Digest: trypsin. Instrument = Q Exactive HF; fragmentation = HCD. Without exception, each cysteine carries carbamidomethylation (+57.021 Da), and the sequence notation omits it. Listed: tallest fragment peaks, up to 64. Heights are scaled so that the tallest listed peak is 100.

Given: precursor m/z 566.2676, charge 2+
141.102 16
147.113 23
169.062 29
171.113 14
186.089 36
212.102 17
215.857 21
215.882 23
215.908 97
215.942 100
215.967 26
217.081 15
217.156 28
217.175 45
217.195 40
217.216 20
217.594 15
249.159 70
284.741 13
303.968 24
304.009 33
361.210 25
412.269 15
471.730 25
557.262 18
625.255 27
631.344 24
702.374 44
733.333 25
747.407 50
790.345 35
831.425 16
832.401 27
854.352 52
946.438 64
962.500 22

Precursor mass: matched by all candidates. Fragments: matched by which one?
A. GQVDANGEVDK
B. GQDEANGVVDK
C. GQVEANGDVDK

Candidate B. Matched b and y ions stand at 4 for A, 6 for B and 4 for C.

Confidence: near certain
Fragment matches:
- y1, 147.11
- b2-NH3, 169.06
- b2, 186.09
- y3, 361.21
- precursor-H2O^2, 557.26
- y6, 631.34
- y7, 702.37
- y8, 831.43